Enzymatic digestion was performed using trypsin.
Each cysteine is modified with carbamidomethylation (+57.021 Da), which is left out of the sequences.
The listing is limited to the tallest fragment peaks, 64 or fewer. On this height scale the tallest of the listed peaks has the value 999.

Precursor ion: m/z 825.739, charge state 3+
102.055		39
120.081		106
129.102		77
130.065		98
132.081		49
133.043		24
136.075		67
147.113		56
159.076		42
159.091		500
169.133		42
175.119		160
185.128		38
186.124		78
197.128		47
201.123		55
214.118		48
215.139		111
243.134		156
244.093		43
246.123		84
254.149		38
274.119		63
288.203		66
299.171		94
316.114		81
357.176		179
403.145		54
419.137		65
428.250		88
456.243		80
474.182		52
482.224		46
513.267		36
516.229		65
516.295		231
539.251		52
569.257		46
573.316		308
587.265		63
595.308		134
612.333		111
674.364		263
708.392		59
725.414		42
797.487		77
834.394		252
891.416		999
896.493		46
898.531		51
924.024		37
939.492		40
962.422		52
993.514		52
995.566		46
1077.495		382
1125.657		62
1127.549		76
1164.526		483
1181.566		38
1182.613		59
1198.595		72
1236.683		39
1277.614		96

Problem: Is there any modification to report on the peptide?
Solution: No, none.

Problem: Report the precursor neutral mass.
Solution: Result 2474.195 Da; calc: (m/z − 1.00728) × 3.

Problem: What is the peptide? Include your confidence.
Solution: LENVGVLSAEDALSWGCTGPMLR
Certainty: 0.99

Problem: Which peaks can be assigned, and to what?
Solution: 102.055 is imm E, 133.043 is imm C(cam), 159.076 is SA internal, 159.091 is imm W, 175.119 is y1, 185.128 is AL internal, 186.124 is NV-CO internal, 201.123 is LS internal, 214.118 is NV internal, 215.139 is a2, 243.134 is b2, 244.093 is EN internal, 246.123 is SW-CO internal, 274.119 is SW internal, 288.203 is y2, 316.114 is AED internal, 357.176 is b3, 403.145 is SAED internal, 428.250 is a4, 456.243 is b4, 513.267 is b5, 516.295 is y4, 539.251 is y9++, 573.316 is y5, 595.308 is b6-NH3, 612.333 is b6, 674.364 is y6, 708.392 is b7-NH3, 725.414 is b7, 834.394 is y7, 891.416 is y8, 1077.495 is y9, 1127.549 is b11, 1164.526 is y10, 1181.566 is y22++, 1198.595 is b12, 1277.614 is y11